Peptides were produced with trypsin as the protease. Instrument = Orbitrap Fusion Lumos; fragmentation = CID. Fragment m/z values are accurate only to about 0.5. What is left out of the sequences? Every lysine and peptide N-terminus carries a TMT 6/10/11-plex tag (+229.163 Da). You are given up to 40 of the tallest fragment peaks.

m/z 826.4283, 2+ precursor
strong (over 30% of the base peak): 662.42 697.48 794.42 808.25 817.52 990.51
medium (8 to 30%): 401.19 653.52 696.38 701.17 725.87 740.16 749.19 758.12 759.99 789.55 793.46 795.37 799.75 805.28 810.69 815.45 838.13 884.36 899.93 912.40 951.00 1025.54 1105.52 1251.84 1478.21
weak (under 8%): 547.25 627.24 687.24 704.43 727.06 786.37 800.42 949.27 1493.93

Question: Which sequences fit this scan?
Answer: GFLDSYIPEPER, probability 99%

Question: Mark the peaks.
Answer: 401.19 [y3], 627.24 [y5], 740.16 [y6], 990.51 [y8], 1105.52 [y9], 547.25 [b3], 662.42 [b4], 749.19 [b5], 912.40 [b6], 1025.54 [b7], 1251.84 [b9], 817.52 [parent-H2O++]